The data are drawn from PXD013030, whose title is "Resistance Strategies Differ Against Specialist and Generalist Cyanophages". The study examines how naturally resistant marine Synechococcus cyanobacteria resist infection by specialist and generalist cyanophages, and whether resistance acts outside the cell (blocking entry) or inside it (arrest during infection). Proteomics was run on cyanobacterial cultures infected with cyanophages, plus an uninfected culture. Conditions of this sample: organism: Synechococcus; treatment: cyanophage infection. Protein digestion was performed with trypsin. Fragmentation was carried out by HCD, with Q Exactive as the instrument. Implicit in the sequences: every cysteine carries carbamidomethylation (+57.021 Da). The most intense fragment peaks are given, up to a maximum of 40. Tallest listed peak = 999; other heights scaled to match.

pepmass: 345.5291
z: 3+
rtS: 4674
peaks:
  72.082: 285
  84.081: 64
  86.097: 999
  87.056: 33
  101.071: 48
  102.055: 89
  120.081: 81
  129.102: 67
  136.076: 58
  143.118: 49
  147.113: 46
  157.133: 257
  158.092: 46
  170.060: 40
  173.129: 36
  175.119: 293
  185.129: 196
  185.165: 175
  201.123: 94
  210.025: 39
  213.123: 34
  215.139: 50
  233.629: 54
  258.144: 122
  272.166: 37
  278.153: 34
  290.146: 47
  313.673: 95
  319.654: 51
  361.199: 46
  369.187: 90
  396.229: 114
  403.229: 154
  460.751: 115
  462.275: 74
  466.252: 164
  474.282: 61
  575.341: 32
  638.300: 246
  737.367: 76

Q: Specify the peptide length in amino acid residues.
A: 10 amino acid residues.

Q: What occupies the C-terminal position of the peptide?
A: It is arginine (R).

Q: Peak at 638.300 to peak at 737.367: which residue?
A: That is a gap of 99.067, so it matches valine (V) (residue mass 99.068).

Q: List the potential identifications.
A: LALVGDGPHR
Probability: 99%
Next best: none

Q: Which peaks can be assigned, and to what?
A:
72.082: imm V
86.097: imm L/I
157.133: a2
158.092: y1-NH3
175.119: y1
185.129: b2
233.629: y4²⁺
319.654: y6²⁺
369.187: y7²⁺
466.252: y4
638.300: y6
737.367: y7

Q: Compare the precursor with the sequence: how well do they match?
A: The calculated value is m/z 345.5296, and the resulting error is -1.4 ppm.

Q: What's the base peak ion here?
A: The signal at m/z 86.097 is annotated imm L/I: the immonium ion of leucine or isoleucine.

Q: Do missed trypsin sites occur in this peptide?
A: Missed cleavages: none.

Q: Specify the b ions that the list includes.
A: b2.